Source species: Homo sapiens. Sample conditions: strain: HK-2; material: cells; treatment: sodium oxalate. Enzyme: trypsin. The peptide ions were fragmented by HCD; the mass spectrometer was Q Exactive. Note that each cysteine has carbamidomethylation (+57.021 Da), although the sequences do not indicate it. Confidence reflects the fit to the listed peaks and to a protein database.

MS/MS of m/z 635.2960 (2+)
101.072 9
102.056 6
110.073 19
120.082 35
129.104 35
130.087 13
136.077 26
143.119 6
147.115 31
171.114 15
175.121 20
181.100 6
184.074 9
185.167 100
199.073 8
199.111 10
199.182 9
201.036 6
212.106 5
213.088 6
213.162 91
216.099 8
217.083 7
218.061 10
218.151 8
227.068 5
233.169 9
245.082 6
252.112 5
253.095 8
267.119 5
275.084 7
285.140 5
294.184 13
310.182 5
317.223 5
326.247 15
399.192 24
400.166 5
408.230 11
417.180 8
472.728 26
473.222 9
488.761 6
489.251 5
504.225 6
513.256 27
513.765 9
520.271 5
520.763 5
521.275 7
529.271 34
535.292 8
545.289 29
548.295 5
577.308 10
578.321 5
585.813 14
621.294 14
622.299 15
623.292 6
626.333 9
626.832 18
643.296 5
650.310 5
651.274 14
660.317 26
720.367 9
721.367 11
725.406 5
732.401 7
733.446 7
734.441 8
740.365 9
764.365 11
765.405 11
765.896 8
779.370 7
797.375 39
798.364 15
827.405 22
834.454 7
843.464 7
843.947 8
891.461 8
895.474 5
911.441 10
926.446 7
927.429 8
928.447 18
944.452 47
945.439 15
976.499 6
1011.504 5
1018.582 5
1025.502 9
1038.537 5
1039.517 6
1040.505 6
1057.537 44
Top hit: EDPTSYMEVAK
Reliability: 0.90
Competing matches: none close
Molecular formula: C54H84N12O21S
Precursor error: +14.1 ppm
Share of listed intensity explained: 18%
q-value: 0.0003
Protein's organism: Homo sapiens
Order taken from the database: E1-D2, M7-E8
Ion assignments: a1 = 102.056; y1-H2O = 129.104; y1-NH3 = 130.087; immonium Y = 136.077; y1 = 147.115; a2 = 217.083; y2 = 218.151; b2-H2O = 227.068; b2 = 245.082; y3 = 317.223; y9²⁺ = 513.256; y5 = 577.308; y6 = 740.365; y7 = 827.405; y8-NH3 = 911.441; y8 = 928.447; y9 = 1025.502